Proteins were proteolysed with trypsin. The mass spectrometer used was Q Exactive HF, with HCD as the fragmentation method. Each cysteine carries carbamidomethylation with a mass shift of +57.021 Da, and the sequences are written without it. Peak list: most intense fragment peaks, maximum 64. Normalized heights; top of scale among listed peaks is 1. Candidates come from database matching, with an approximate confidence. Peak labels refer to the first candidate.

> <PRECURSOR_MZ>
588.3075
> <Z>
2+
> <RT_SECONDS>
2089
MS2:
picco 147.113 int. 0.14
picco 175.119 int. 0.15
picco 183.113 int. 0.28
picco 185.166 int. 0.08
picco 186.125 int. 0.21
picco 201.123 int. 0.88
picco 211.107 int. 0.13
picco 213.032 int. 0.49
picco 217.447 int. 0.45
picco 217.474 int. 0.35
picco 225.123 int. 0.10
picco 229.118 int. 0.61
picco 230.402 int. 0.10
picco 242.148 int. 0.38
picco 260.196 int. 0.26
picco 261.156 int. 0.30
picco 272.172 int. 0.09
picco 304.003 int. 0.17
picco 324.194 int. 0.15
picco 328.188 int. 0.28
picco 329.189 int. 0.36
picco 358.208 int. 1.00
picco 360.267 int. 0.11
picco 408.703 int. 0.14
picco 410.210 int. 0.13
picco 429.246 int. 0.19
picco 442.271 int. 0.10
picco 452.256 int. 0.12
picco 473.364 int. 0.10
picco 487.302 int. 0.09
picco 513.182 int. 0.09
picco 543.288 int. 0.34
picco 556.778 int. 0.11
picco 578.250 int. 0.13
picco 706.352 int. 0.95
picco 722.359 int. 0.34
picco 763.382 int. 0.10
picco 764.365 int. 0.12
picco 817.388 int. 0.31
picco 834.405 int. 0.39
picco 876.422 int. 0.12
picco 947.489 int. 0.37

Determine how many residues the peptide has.
It has 11 residues.

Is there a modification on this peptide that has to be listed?
No reportable modification.

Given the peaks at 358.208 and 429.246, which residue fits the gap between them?
The interval measures 71.038 and matches alanine (A), residue mass 71.037.

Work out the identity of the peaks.
y1 +K at 147.113 | y3 +GG at 261.156 | y4 +P at 358.208 | y5 +A at 429.246 | y6 +N at 543.288 | y7 +Y at 706.352 | y8 +Q at 834.405 | y9 +L at 947.489 | b2 +EV at 229.118 | y2-H2O at 186.125 | y8-NH3 at 817.388 | b2-H2O at 211.107 | b3-H2O at 324.194 | b4-H2O at 452.256 | a2 at 201.123 | LQ internal at 242.148

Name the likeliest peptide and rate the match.
1. EVLQYNAPGGK - 99%